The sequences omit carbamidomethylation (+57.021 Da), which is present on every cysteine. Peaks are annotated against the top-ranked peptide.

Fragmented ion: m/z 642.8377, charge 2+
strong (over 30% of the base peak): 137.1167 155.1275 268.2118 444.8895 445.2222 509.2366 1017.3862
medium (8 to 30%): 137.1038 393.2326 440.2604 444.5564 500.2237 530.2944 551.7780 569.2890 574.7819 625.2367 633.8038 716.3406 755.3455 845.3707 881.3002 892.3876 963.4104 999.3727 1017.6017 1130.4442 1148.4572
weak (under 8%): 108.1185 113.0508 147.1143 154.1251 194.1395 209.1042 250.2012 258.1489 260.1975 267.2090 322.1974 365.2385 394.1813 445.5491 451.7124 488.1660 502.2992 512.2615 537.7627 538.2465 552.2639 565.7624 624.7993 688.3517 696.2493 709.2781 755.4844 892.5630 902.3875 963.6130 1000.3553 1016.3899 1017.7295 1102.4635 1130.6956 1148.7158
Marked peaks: {"y1": 155.1275, "y2": 268.2118, "y4": 440.2604, "y10++": 574.7819, "b2": 194.1395, "b3": 322.1974, "b4": 393.2326, "b5": 530.2944, "b9++": 509.2366, "y1-H2O": 137.1167, "y2-H2O": 250.2012, "y9-NH3++": 537.7627, "b9-H2O++": 500.2237, "a4": 365.2385, "a5": 502.2992, "internal GQAH": 394.1813}
Possible identities:
#1 K(+8.01)GQAHWEGDIK(+8.01): 99%
Precursor error: +1.2 ppm | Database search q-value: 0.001 | Taxon: Escherichia coli | Measured neutral mass: 1283.661 Da

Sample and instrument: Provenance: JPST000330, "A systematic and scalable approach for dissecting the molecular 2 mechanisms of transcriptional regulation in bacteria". Source species: Escherichia coli. Digest: trypsin. Run on LTQ Orbitrap Elite, fragmented with HCD.